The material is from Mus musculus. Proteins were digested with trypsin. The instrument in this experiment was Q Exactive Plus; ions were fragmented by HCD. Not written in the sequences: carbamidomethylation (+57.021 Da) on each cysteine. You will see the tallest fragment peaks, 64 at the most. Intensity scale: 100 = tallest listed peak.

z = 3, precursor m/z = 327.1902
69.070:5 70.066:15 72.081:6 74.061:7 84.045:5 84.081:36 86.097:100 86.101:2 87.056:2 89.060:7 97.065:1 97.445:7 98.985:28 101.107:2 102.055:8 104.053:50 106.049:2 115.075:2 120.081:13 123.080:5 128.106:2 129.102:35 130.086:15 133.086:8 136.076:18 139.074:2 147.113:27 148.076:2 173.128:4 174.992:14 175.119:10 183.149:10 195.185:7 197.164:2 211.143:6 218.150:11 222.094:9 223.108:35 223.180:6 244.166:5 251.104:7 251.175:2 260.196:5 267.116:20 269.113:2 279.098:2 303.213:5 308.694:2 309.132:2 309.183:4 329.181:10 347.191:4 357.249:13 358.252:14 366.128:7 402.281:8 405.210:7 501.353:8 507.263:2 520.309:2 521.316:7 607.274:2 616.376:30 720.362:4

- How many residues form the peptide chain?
  Peptide length = 8 residues.

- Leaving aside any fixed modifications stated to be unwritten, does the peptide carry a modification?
  No, there is none to report.

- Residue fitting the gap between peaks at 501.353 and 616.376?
  Gap of 115.023 observed, consistent with residue mass 115.027 for aspartate (D).

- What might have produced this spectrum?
  ISYDVVKR (prob. 98%)

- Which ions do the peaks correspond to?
  m/z 72.08: imm V
m/z 84.08: imm K-NH3
m/z 86.10: imm L/I
m/z 101.11: imm K
m/z 136.08: imm Y
m/z 173.13: a2
m/z 175.12: y1
m/z 251.18: y4++
m/z 303.21: y2
m/z 308.69: y5++
m/z 366.13: internal-SYD
m/z 402.28: y3
m/z 501.35: y4
m/z 616.38: y5

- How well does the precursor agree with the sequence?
  The expected m/z is 327.1906, making the error -1.1 ppm.

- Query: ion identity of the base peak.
  That's imm L/I at m/z 86.097, in other words the immonium ion of leucine or isoleucine.

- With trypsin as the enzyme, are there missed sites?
  The count is 1, after K7.

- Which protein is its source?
  Coatomer subunit gamma-2 (Copg2, Q9QXK3), residues 169 to 176.